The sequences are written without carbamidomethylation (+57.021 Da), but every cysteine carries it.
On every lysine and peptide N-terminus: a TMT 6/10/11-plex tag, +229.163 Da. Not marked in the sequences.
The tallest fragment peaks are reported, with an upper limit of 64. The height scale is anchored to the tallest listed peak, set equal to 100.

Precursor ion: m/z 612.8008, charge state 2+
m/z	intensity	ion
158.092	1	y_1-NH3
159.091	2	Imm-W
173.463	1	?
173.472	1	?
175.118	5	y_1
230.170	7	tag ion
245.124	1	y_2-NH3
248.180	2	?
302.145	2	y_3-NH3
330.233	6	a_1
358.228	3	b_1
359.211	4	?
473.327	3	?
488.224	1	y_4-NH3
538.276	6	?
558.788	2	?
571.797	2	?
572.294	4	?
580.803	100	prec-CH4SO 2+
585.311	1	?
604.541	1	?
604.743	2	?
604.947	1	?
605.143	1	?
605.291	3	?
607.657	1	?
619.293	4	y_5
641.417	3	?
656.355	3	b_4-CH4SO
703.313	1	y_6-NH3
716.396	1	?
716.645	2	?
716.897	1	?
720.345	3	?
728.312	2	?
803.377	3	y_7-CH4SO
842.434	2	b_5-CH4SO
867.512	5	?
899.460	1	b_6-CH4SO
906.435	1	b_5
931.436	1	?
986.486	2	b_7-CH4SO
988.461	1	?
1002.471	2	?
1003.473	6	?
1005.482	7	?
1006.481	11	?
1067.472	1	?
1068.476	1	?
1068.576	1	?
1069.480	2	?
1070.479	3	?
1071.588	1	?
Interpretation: QM(+15.99)TNWGSR
Chance of being right: 90%
PTMs: oxidation on M2 | Formula: C48[13C]4H82N15[15N]O16S | Theoretical neutral mass: 1223.5920 Da | Precursor mass error: -4.0 ppm | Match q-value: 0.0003 | From protein: Putative mitochondrial carrier protein (CTHT_0008520, G0S028) | Species: Chaetomium thermophilum | Precursor neutral mass: 1223.587 Da | Order not shown by the fragments: M2-T3, N4-W5, G6-S7

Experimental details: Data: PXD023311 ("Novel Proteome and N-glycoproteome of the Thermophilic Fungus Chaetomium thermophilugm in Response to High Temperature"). Organism(s): Thermochaetoides thermophila. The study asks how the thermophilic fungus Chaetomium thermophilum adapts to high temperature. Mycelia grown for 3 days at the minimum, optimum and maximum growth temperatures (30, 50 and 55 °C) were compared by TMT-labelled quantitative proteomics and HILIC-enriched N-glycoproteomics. The sample: strain: CGMCC 3.17990; material: mycelium; medium: CCM medium; time: 3 days growth; temperature: 30, 50 and 55 °C mixed in one TMT set; fraction: 4. Protein cleavage by trypsin. Peptides were fragmented with HCD and the spectra were recorded on Q Exactive Plus.